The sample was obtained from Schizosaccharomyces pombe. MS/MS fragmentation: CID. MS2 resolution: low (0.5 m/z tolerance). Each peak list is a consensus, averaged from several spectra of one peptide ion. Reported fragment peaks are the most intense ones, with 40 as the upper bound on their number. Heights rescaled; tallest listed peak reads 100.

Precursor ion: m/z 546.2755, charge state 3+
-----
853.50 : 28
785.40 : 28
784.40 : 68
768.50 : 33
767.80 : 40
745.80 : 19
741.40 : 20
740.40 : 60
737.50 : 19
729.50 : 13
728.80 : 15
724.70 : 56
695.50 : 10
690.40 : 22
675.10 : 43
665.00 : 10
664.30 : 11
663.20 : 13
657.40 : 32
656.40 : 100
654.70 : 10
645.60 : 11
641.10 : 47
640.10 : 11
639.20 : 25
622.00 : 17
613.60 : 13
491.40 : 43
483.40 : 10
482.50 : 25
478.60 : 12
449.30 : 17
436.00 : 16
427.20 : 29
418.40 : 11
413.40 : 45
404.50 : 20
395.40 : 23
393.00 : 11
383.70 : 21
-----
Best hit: YFRGSELQNFFTK
Certainty: 99%
Competing matches: none close
Intensity explained: 47%
Bond coverage: 5 of 12
Protein match: Translation initiation factor rli1 (rli1, O60102)
Protein positions: 146-158
Residues the ladder does not order: Y1-E6, N9-F10, T12-K13
Peak annotations: y3 = 395.40, y5 = 656.40, y6 = 784.40, y6^2+ = 393.00, b6 = 740.40, b7 = 853.50, b7^2+ = 427.20, b8^2+ = 491.40, b10^2+ = 622.00, b11^2+ = 695.50, b7-18^2+ = 418.40, y7^2+ or b3-18 = 449.30, y5 isotope = 657.40, b6 isotope = 741.40, y6 isotope = 785.40